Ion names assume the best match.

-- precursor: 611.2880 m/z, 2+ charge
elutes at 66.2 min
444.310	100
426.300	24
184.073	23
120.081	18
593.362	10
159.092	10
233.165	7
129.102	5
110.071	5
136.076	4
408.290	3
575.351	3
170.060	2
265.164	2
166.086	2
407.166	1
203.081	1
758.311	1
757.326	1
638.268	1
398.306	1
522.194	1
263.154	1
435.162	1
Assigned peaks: 166.086 = y1 | 757.326 = y7-H2O | 758.311 = y7-NH3 | 233.165 = a2 | 110.071 = imm. H | 120.081 = imm. F | 159.092 = imm. W
Candidate peptides:
- FLWQEGHSAF (prob. 60%)
- anything else (prob. 40%)
Neutral mass: 1220.561 Da

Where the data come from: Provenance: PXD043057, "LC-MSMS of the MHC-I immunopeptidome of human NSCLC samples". Sample from Homo sapiens. Experimental condition: material: lung tumor tissue; clinical group: non-small cell lung carcinoma; extract: MHC class I immunoprecipitation (W6/32), eluted peptides. No enzymatic digestion preceded the measurement of these peptides. Mass spectrometer: orbitrap.